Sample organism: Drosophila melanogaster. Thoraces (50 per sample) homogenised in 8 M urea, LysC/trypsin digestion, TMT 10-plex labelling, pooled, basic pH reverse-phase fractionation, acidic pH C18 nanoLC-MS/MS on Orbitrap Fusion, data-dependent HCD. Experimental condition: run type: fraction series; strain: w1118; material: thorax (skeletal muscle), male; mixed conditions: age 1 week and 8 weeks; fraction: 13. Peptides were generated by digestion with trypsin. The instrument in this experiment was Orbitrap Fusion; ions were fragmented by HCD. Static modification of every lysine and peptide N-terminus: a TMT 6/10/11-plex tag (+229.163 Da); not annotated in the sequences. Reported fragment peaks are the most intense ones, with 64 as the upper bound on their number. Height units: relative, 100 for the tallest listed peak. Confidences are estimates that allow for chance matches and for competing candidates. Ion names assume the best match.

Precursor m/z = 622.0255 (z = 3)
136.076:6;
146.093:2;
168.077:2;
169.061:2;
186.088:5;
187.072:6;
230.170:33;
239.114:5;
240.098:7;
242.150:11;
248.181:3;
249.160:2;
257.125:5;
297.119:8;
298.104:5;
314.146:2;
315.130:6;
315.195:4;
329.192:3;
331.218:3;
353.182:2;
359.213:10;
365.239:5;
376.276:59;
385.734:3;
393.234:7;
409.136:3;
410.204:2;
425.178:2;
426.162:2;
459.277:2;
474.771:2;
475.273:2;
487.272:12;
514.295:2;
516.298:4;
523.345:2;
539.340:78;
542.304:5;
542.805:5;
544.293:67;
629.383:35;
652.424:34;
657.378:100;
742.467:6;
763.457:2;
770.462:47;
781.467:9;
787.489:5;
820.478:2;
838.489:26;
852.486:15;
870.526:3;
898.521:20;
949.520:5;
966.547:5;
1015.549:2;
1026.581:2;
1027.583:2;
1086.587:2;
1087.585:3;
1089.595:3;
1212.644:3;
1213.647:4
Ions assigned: 376.276 = y1 +K | 539.340 = y2 +Y | 652.424 = y3 +L | 781.467 = y4 +E | 838.489 = y5 +G | 966.547 = y6 +Q | 359.213 = b1 +E | 487.272 = b2 +Q | 544.293 = b3 +G | 657.378 = b4 +I | 770.462 = b5 +L | 898.521 = b6 +Q | 1026.581 = b7 +Q | 1212.644 = b9 +GE | 763.457 = y4-H2O | 820.478 = y5-H2O | 949.520 = y6-NH3 | 474.771 = y6-H2O^2 | 331.218 = a1 | 459.277 = a2 | 516.298 = a3 | 629.383 = a4 | 742.467 = a5 | 870.526 = a6 | 169.061 = internal GE-H2O | 186.088 = internal QG | 187.072 = internal GE | 242.150 = internal LQ | 257.125 = internal QQ | 297.119 = internal QGE-H2O | 314.146 = internal QQG | 315.130 = internal QGE | 136.076 = imm. Y | 230.170 = cleaved tag | 475.273 = y6-H2O^2 M+1 | 1027.583 = b7 M+1 | 1213.647 = b9 M+1
Peptide matches:
  EQGILQQGELYK (prob. 0.99)
PTMs: only the fixed ones
Formula: C78[13C]8H140N18[15N]2O25
Calculated monoisotopic mass: 1863.0508 Da
Cleavages seen: 11 of 11
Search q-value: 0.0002
From protein: 26S proteasome non-ATPase regulatory subunit 11 (Rpn6, Q7KLV9)
Residues: 47-58
Taxon: Drosophila melanogaster